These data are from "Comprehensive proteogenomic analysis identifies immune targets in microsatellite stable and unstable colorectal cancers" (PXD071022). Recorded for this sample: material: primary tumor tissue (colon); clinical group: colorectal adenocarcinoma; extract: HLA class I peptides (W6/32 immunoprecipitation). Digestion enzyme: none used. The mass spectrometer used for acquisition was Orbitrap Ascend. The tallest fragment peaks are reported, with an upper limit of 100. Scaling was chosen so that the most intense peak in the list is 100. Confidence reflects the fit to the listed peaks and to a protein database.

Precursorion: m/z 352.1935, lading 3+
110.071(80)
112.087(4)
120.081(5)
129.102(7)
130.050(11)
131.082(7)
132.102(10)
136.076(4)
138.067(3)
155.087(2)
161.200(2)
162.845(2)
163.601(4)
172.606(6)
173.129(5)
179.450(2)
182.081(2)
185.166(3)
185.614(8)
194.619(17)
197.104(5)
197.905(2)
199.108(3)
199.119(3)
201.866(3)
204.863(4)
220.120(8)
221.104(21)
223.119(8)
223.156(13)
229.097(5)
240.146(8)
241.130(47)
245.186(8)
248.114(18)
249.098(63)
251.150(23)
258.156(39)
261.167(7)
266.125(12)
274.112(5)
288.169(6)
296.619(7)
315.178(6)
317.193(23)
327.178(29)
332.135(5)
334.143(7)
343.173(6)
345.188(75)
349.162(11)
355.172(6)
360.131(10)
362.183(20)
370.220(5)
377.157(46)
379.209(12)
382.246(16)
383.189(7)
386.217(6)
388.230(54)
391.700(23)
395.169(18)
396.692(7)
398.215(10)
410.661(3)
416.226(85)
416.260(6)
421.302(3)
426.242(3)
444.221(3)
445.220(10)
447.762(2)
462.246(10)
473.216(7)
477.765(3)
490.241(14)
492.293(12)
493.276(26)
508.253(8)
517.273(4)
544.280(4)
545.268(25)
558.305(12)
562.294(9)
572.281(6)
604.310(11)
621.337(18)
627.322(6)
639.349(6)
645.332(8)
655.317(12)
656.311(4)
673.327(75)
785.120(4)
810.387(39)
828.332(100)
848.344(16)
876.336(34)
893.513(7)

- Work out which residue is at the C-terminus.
  L/I (leucine or isoleucine).

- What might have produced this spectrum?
  TRSAEQHLI [99%]

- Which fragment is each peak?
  {"y1 +I": 132.102, "y2 +L": 245.186, "y3 +H": 382.246, "y5 +EQ": 639.349, "b2 +TR": 258.156, "b3 +S": 345.188, "b4 +A": 416.226, "b5 +E": 545.268, "b6 +Q": 673.327, "b7 +H": 810.387, "y4-H2O": 492.293, "y4-NH3": 493.276, "y5-H2O": 621.337, "b2-H2O": 240.146, "b2-NH3": 241.130, "b3-H2O": 327.178, "b4-H2O": 398.215, "b6-H2O": 655.317, "b7-H2O²⁺": 396.692, "a3": 317.193, "a4": 388.230, "a5": 517.273, "a6": 645.332, "int. HL-CO": 223.156, "int. HL": 251.150, "int. QH": 266.125, "int. RSA": 315.178, "int. EQH-H2O": 377.157, "int. QHL": 379.209, "int. EQH": 395.169, "int. RSAE": 444.221, "int. EQHL": 508.253, "immonium H": 110.071, "immonium R-NH3": 112.087}

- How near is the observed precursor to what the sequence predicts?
  The computed m/z is 352.1928; the error is therefore +1.9 ppm.

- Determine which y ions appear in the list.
  y1, y2, y3 and y5.

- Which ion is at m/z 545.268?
  You are looking at b5 at m/z 545.268, which corresponds to the first 5 residues (TRSAE), charge 1+.

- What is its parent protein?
  Bifunctional UDP-N-acetylglucosamine 2-epimerase/N-acetylmannosamine kinase (GNE, Q9Y223), residues 161 to 169.